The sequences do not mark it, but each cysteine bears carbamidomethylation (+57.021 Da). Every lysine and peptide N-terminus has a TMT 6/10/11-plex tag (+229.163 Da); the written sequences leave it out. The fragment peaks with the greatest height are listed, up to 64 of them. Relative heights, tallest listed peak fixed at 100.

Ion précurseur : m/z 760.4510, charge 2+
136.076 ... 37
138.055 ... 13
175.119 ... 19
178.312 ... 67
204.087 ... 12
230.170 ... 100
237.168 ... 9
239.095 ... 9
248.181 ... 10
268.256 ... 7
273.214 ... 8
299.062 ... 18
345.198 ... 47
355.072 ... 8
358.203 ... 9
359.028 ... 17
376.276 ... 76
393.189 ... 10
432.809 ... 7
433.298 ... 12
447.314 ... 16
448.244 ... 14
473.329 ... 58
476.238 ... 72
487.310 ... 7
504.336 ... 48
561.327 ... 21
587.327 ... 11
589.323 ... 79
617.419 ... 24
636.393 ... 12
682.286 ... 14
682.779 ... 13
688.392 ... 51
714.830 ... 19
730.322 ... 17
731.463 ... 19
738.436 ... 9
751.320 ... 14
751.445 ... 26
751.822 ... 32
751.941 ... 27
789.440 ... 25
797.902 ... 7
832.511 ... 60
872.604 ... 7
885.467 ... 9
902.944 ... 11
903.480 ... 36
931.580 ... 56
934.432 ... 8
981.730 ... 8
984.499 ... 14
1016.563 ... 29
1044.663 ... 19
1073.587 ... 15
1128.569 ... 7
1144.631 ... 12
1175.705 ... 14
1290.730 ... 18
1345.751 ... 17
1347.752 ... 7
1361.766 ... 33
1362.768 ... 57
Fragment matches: 230.170 cleaved tag, 589.323 b(3), 376.276 y(1), 476.238 b(2), 832.511 y(6), 931.580 y(7), 688.392 b(4), 504.336 y(3), 345.198 b(1), 903.480 b(6), 1016.563 b(7), 751.941 precursor-17^2, 751.445 precursor-18^2, 789.440 b(5), 617.419 y(4), 561.327 a(3), 1044.663 y(8), 731.463 y(5), 447.314 y(2), 1073.587 b(8), 1175.705 y(9), 448.244 a(2), 1144.631 b(9), 885.467 b(6)-18, 487.310 y(3)-17
Hits:
1. DMIVTNLGAK (prob. 99%)
Error: +1.9 ppm
Residues the ladder does not order: none

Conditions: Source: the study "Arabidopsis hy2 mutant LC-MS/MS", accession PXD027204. The sample was sourced from Arabidopsis thaliana. Conditions of this sample: strain: Col-4; material: seedlings; genotype: wild type; medium: half-strength Murashige and Skoog, 1% sucrose, agar; fraction: 5. enzyme=trypsin. Instrument: Orbitrap Fusion Lumos; fragmentation: HCD.